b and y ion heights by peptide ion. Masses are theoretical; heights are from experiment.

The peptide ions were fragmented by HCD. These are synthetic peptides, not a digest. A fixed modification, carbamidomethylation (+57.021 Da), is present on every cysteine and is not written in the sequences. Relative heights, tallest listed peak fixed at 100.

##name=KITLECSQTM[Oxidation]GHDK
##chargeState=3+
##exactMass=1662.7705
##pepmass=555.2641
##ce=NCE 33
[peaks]
(147.113 24) y1
(242.186 19) b2
(262.140 41) y2
(293.184 7) b5^2+
(302.131 4) y5^2+
(343.234 17) b3
(352.655 19) y6^2+
(373.199 2) b6^2+
(399.199 17) y3
(416.685 4) y7^2+
(456.220 54) y4
(456.318 31) b4
(460.201 9) y8^2+
(585.361 54) b5
(603.255 44) y5
(604.737 20) y10^2+
(661.279 15) y11^2+
(701.826 2) b12^2+
(704.303 100) y6
(711.803 50) y12^2+
(745.391 22) b6
(759.340 11) b13^2+
(768.345 28) y13^2+
(919.394 33) y8
(960.482 11) b8
(1079.424 26) y9
(1208.467 24) y10
(1321.551 4) y11

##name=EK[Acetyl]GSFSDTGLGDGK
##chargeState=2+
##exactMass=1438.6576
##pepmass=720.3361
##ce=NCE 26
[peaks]
(147.113 2) y1
(204.134 12) y2
(300.155 25) b2
(319.161 5) y3
(357.177 6) b3
(376.183 31) y4
(444.209 4) b4
(489.267 7) y5
(498.735 1) y10^2+
(546.288 19) y6
(570.762 1) y12^2+
(591.277 1) b5
(647.336 21) y7
(655.815 9) y13^2+
(762.363 23) y8
(793.336 2) b7
(849.395 67) y9
(996.463 42) y10
(1083.495 20) y11
(1140.517 100) y12
(1236.538 1) b12

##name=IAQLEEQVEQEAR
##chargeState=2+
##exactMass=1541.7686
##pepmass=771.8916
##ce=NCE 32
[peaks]
(175.119 14) y1
(185.128 25) b2
(246.156 25) y2
(313.187 81) b3
(375.199 14) y3
(426.271 8) b4
(430.217 1) y7^2+
(503.257 27) y4
(555.314 3) b5
(632.300 47) y5
(679.831 2) y11^2+
(684.356 3) b6
(731.368 39) y6
(859.427 43) y7
(911.483 2) b8
(988.469 75) y8
(1117.512 100) y9
(1230.596 68) y10
(1358.655 8) y11
(1429.692 6) y12

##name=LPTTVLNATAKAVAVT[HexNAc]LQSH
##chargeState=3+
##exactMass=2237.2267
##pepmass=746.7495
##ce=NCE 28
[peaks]
(156.077 41) y1
(211.144 25) b2
(243.109 51) y2
(371.167 18) y3
(484.251 18) y4
(512.308 42) b5
(591.348 23) b12^2+
(913.505 100) y16^2+
(1450.863 14) b15

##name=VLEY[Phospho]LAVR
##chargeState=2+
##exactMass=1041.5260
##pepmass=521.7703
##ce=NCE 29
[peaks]
(175.119 12) y1
(213.160 23) b2
(274.187 7) y2
(342.202 3) b3
(345.224 8) y3
(415.694 5) y6^2+
(458.309 10) y4
(472.236 37) y7^2+
(585.232 2) b4
(701.338 32) y5
(830.381 100) y6

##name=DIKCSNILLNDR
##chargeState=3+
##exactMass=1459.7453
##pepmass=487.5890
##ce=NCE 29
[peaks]
(175.119 12) y1
(229.118 7) b2
(259.140 2) y4^2+
(290.146 2) y2
(315.682 1) y5^2+
(359.663 5) b6^2+
(404.189 29) y3
(416.205 6) b7^2+
(517.273 100) y4
(604.276 5) b5
(616.824 5) y10^2+
(630.357 62) y5
(718.319 31) b6
(743.441 6) y6
(831.403 18) b7

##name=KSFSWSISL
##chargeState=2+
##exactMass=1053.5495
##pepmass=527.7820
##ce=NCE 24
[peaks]
(132.102 33) y1
(219.134 100) y2
(332.218 4) y3
(363.203 2) b3
(418.719 2) b7^2+
(419.250 6) y4
(450.235 3) b4
(462.235 18) b8^2+
(605.329 2) y5
(636.314 14) b5
(723.346 21) b6
(836.430 99) b7
(923.462 41) b8

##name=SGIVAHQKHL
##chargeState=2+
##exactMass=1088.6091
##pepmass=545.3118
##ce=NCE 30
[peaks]
(132.102 3) y1
(145.061 4) b2
(258.145 100) b3
(269.161 86) y2
(331.690 13) y5^2+
(357.213 22) b4
(367.209 19) y6^2+
(397.256 16) y3
(416.743 74) y7^2+
(428.250 15) b5
(473.285 24) y8^2+
(479.764 41) b9^2+
(501.796 17) y9^2+
(525.314 15) y4
(565.309 21) b6
(662.373 56) y5
(693.368 19) b7
(733.410 78) y6
(821.463 48) b8
(832.479 59) y7

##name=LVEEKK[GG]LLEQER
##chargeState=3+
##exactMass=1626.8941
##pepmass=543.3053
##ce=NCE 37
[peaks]
(175.119 52) y1
(213.160 21) b2
(304.162 10) y2
(342.202 4) b3
(432.220 36) y3
(515.288 8) y7^2+
(561.263 66) y4
(579.336 25) y8^2+
(643.857 11) y9^2+
(674.347 88) y5
(708.378 18) y10^2+
(757.912 15) y11^2+
(787.431 100) y6
(1029.569 56) y7
(1157.664 7) y8